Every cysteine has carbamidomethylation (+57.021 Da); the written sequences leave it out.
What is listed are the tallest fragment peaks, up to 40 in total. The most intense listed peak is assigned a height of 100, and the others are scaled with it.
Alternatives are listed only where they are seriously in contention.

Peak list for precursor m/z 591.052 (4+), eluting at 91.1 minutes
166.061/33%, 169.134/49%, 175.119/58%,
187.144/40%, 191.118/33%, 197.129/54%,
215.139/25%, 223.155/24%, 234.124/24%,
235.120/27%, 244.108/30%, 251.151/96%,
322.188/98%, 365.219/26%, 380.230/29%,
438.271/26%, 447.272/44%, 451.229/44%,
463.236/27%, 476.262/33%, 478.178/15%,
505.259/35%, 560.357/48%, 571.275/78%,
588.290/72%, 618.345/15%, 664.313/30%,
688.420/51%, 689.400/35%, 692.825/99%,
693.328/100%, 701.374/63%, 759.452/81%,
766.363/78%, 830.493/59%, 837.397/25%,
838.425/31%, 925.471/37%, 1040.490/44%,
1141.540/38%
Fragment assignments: 175.119 -> y1+; 322.188 -> y2+; 451.229 -> y3+; 588.290 -> y4+; 701.374 -> y5+; 838.425 -> y6+; 925.471 -> y7+; 463.236 -> y7++; 1040.490 -> y8+; 1141.540 -> y9+; 571.275 -> y9++; 664.313 -> y10++; 692.825 -> y11++; 766.363 -> y12++; 837.397 -> y14++; 251.151 -> b2+; 447.272 -> b4+; 560.357 -> b5+; 688.420 -> b6+; 759.452 -> b7+; 380.230 -> b7++; 830.493 -> b8+; 223.155 -> a2+; 169.134 -> internal PV-CO; 197.129 -> internal PV; 235.120 -> internal HP; 244.108 -> internal GW; 438.271 -> internal PVLQ; 693.328 -> y11++ 13C
Candidate: LHPVLQAAFGWTDSHLHEFR
Chance of being right: 99%
Lower-ranked matches: none
Mods: none
Theoretical neutral mass: 2360.1814 Da
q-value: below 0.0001

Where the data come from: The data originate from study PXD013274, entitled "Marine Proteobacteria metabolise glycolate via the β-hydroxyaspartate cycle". Organism(s): Paracoccus denitrificans PD1222. The sample: strain: PD1222; material: cells; time: mid-exponential phase; extract: SDS lysate, tryptic peptides (SP3). Proteins were proteolysed with trypsin. MS/MS acquired on Q Exactive.